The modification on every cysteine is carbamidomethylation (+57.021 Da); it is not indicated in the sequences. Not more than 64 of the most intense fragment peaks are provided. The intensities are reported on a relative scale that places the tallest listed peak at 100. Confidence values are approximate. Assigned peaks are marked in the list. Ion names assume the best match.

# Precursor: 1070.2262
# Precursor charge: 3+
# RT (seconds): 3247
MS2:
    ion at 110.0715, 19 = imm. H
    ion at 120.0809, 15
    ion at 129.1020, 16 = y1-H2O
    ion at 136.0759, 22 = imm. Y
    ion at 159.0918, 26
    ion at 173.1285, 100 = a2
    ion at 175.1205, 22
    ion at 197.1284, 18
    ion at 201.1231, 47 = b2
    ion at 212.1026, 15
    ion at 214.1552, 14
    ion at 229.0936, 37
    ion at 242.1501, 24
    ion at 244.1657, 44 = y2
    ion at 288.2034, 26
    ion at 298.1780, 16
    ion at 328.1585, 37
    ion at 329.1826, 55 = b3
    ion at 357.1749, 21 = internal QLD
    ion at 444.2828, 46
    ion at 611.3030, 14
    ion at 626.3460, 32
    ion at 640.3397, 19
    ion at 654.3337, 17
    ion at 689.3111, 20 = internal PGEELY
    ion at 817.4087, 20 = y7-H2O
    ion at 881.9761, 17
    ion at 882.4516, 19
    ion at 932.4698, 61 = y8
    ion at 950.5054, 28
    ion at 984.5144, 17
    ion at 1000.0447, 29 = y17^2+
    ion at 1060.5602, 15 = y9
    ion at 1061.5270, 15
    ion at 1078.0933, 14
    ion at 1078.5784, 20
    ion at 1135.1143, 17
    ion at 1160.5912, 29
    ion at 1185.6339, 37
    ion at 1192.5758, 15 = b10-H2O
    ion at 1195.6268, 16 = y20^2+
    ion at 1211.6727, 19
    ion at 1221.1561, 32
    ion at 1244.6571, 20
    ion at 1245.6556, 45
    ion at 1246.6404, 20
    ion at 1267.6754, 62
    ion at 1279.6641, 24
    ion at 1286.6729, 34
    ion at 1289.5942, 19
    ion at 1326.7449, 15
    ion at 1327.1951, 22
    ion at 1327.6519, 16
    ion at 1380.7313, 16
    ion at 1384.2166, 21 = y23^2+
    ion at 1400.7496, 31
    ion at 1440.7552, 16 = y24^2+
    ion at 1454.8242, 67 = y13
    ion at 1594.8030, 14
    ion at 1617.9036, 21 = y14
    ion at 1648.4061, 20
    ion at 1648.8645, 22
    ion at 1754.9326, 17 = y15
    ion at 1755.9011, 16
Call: SLQLDYVDLYIMHYPLALKPGEELYPK (prob. 0.90)
Modifications: none; Molecular formula: C152H230N32O42S; Intensity explained: 38%; Backbone bonds with an ion: 11 of 26; Precursor neutral mass: 3207.657 Da; Order not shown by the fragments: S1-L2, D5-V7, D8-Y10, I11-M12, P15-L18, P20-Y25, P26-K27

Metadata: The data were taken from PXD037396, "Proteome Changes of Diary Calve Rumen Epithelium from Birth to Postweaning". The biological material was derived from Bos taurus. Sample details: strain: Holstein; material: rumen epithelium. Enzyme used for proteolysis: trypsin. Spectra from Q Exactive HF, fragmentation method HCD.